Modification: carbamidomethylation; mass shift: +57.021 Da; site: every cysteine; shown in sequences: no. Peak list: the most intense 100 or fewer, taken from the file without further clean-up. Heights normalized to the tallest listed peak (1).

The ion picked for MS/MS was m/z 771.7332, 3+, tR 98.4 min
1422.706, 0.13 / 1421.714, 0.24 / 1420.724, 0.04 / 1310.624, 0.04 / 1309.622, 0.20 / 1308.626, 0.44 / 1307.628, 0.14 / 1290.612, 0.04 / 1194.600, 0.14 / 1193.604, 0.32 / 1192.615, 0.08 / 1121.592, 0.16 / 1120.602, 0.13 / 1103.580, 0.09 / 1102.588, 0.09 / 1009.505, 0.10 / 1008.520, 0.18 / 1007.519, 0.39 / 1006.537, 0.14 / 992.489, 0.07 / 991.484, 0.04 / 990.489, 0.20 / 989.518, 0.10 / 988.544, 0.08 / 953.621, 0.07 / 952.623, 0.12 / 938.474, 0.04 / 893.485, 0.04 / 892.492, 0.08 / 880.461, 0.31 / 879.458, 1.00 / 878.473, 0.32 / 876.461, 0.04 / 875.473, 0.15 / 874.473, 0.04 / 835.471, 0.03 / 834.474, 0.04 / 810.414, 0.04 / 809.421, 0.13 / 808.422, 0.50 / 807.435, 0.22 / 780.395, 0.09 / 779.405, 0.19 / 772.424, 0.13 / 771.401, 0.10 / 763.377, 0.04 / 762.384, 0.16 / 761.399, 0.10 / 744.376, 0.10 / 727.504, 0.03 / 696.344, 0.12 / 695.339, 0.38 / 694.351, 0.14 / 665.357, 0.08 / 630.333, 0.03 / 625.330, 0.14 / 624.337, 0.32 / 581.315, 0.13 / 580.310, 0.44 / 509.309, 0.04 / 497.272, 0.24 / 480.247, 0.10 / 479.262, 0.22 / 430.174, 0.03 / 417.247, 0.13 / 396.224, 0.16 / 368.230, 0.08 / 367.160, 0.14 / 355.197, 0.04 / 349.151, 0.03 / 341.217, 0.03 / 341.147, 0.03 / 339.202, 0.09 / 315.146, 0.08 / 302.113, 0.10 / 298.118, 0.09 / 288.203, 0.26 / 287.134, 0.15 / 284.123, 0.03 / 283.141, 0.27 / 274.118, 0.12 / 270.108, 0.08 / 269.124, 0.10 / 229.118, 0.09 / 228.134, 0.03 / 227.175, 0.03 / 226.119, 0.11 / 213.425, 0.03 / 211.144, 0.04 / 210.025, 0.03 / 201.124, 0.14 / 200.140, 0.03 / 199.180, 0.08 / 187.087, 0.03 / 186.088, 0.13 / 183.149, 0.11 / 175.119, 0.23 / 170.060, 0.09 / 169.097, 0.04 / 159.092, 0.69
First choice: QGTPLPANILDWQALN[Deamidated]YEIR (very strong)
Elemental formula: C105H161N27O32
Calculated mass: 2312.1801 Da
Intensity explained: 77%
Precursor neutral mass: 2312.178 Da
Stretches of unproven order: Q1-G2, P4-L5, P6-A7
Interpreted peaks: 159.09 is imm(W), 169.10 is int PA, 175.12 is y1, 183.15 is int PL-CO, 186.09 is b2, 199.18 is int IL-CO, 200.14 is int NI-CO, 201.12 is int LD-CO, 211.14 is int PL, 227.18 is int IL, 228.13 is int NI, 229.12 is int LD, 269.12 is b3-H2O, 270.11 is b3-NH3, 274.12 is int DW-CO, 283.14 is int PAN, 287.13 is b3, 288.20 is y2, 302.11 is int DW, 315.15 is int WQ, 341.22 is int NIL, 367.16 is b4-NH3, 396.22 is int LPAN, 417.25 is y3, 430.17 is int DWQ, 479.26 is b5-H2O, 480.25 is b5-NH3, 497.27 is b5, 509.31 is int PANIL, 580.31 is y4, 581.32 is y4 iso1, 624.34 is int PANILD, 665.36 is b7, 695.34 is y5, 696.34 is y5 iso1, 761.40 is b8-H2O, 762.38 is b8-NH3, 779.41 is b8, 808.42 is y6, 809.42 is y6 iso1, 874.47 is b9-H2O, 875.47 is b9-NH3, 879.46 is y7, 880.46 is y7 iso1, 892.49 is b9, 988.54 is b10-NH3, 989.52 is y8-H2O, 990.49 is y8-NH3, 991.48 is y8-NH3 iso1, 1007.52 is y8, 1008.52 is y8 iso1, 1102.59 is b11-H2O, 1120.60 is b11, 1193.60 is y9, 1194.60 is y9 iso1, 1290.61 is y10-H2O, 1308.63 is y10, 1309.62 is y10 iso1, 1310.62 is y10 iso2, 1421.71 is y11, 1422.71 is y11 iso1

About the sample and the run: The sample comes from Homo sapiens. The sample: material: lung tissue; clinical group: lung adenocarcinoma tumor; method: nanoLC-MS/MS, Q Exactive Plus, data-dependent, label-free. Fragmentation by HCD.